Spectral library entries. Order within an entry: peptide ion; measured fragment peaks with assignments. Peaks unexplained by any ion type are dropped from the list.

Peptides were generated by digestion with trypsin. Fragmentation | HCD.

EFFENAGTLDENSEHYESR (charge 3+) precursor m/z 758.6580
158.092 7 y1-NH3
175.119 9 y1
186.089 16 int(NA)
202.082 7 int(NS)
226.082 10 int(EN-H2O)
244.092 9 int(EN)
249.123 100 a2
259.109 12 b2-H2O
262.151 40 y2
277.118 65 b2
373.150 6 int(FEN-H2O)
391.158 10 int(FEN)
406.176 14 b3-H2O
424.188 6 b3
511.223 7 y8^2+
554.257 39 y4
566.739 7 y9-H2O^2+
575.739 12 y9^2+
633.253 17 y10^2+
689.798 24 y11^2+
691.314 45 y5
720.298 8 b6-H2O
740.317 10 y12^2+
740.824 12 y12^2+ 13C
760.312 13 y13-NH3^2+
768.831 37 y13^2+
804.351 14 y14^2+
804.854 16 y14^2+ 13C
820.365 14 y6
852.863 11 y15-NH3^2+
861.375 12 y15^2+
861.869 14 y15^2+ 13C
907.391 27 y7
917.381 13 y16-NH3^2+
1004.399 7 y8-NH3
1021.430 37 y8
1132.469 7 y9-H2O
1133.450 10 y9-NH3
1150.477 32 y9
1248.472 11 y10-NH3
1265.504 53 y10
1378.586 18 y11
1536.650 13 y13
Confidence: almost certain

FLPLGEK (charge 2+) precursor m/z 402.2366
147.113 12 y1
183.149 19 int(LP-CO)
187.071 1 int(GE)
211.143 10 int(LP)
233.165 70 a2
261.159 10 b2
268.165 9 int(PLG)
272.160 22 y5^2+
276.156 3 y2
300.156 1 int(LGE)
315.166 1 y3-H2O
333.176 40 y3
397.208 18 int(PLGE)
446.261 22 y4
525.305 6 y5-H2O
543.313 100 y5
656.397 4 y6
Confidence: almost certain

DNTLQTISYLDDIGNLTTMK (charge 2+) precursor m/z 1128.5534
212.104 5 int(QT-H2O)
215.140 7 int(TL)
216.097 14 int(NT)
230.077 20 b2
230.114 5 int(QT)
242.150 6 int(LQ)
278.154 14 y2
303.130 6 a3
313.114 54 b3-H2O
325.186 13 int(TLQ-H2O)
331.125 68 b3
343.199 12 int(TLQ)
379.201 17 y3
426.197 37 b4-H2O
444.207 24 b4
480.250 27 y4
593.333 14 y5
655.302 25 b6-H2O
673.317 16 b6
707.375 6 y6
764.400 48 y7
768.391 13 b7-H2O
877.482 33 y8
992.501 29 y9
1107.533 34 y10
1119.555 7 precursor-H2O^2+
1220.609 36 y11
1383.675 30 y12
1453.684 7 y13-NH3
1470.716 100 y13
1583.800 18 y14
1584.799 20 y14 13C
1684.854 34 y15
1795.880 13 y16-NH3
1812.904 6 y16
Confidence: almost certain

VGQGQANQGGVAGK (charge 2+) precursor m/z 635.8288
147.112 22 y1
157.097 12 b2
186.087 59 int(GQ)
186.123 18 y2-H2O
204.134 69 y2
243.109 9 int(NQ)
257.125 5 int(GQA)
257.162 9 a3
275.171 81 y3
285.155 33 b3
314.145 9 int(QGQ)
325.149 8 b4-NH3
342.176 11 b4
374.240 11 y4
431.259 8 y5
453.210 7 b5-NH3
488.282 71 y6
523.263 7 b6-H2O
616.340 21 y7
626.828 7 precursor-H2O^2+
627.315 20 precursor-NH3^2+
713.352 12 y8-NH3
730.379 67 y8
766.351 7 b8-NH3
783.379 9 b8
784.388 18 y9-NH3
801.418 100 y9
912.451 9 y10-NH3
929.480 11 y10
969.471 21 y11-NH3
986.499 98 y11
Confidence: almost certain